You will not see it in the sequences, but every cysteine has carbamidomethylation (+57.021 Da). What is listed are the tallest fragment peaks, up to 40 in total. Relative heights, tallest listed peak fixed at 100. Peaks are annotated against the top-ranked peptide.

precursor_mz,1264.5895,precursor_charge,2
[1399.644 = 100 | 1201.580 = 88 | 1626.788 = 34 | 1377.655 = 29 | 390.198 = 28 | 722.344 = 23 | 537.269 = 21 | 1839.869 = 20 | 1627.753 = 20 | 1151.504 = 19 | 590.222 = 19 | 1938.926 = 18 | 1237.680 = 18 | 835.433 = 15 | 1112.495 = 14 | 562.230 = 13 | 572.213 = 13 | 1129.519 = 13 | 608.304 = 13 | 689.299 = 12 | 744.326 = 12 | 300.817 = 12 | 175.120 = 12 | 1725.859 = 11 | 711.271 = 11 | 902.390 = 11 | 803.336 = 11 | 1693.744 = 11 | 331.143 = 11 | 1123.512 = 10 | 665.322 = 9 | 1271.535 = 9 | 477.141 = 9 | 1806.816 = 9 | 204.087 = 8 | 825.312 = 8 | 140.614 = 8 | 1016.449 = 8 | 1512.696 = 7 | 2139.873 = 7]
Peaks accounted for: y4 390.198, y5 537.269, y6 608.304, y7 665.322, y8 722.344, y9 835.433, y15 1399.644, y17 1626.788, y18 1725.859, y19 1839.869, y20 1938.926, b5 477.141, b6 590.222, b7 689.299, b8 803.336, b9 902.390, b10 1016.449, b11 1129.519, b17 1693.744, b18 1806.816, b6-H2O 572.213, b11-NH3 1112.495, a6 562.230, internal CGI 331.143
Leading candidate: GSDCGIVNVNIPTSGAEIGGAFGGEK + a sodium ion in place of a proton (+21.982 Da) (site open) (probable)
Source protein: Alpha-aminoadipic semialdehyde dehydrogenase (Aldh7a1, Q64057); Protein positions: 475-500; Species: Rattus norvegicus; Precursor neutral mass: 2527.164 Da

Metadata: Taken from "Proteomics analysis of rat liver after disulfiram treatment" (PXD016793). The analysed material came from Rattus norvegicus. Proteins were subjected to digestion with trypsin. Instrument: Q Exactive (fragmentation by HCD).